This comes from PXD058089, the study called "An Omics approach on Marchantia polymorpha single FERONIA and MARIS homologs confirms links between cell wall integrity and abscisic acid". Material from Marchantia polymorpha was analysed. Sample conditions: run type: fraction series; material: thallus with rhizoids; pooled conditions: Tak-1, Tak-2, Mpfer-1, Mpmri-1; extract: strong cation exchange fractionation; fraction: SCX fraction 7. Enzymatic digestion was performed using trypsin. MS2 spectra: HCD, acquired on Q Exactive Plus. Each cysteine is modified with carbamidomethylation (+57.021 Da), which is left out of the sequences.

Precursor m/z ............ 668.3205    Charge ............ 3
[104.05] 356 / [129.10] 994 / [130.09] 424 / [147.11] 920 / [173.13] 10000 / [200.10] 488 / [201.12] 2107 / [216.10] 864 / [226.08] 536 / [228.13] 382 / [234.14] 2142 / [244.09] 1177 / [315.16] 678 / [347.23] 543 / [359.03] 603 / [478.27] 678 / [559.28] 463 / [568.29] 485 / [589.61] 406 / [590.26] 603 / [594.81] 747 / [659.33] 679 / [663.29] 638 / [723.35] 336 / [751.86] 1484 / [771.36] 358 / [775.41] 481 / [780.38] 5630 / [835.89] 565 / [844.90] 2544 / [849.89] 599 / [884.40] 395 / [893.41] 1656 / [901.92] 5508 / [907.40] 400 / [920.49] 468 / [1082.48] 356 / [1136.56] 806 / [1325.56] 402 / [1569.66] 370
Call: SLNEGGQEAGREPAEMLSK [confident, 99%]
Modified residues: none
Share of listed intensity explained: 86%
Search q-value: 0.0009
Marked peaks: 173.13 [a2] | 780.38 [y15²⁺] | 901.92 [y17²⁺] | 844.90 [y16²⁺] | 234.14 [y2] | 201.12 [b2] | 893.41 [y17-NH3²⁺] | 751.86 [y14²⁺] | 244.09 [internal NE] | 129.10 [y1-H2O] | 147.11 [y1] | 216.10 [internal NE-CO] | 594.81 [y11²⁺] | 659.33 [y12²⁺] | 315.16 [b3] | 478.27 [y4] | 835.89 [y16-H2O²⁺] | 347.23 [y3] | 226.08 [internal NE-H2O] | 775.41 [y7] | 559.28 [y10²⁺] | 130.09 [y1-NH3] | 228.13 [internal LN] | 771.36 [y15-H2O²⁺] | 1082.48 [b11-NH3] | 104.05 [Imm-M] | 723.35 [y13²⁺]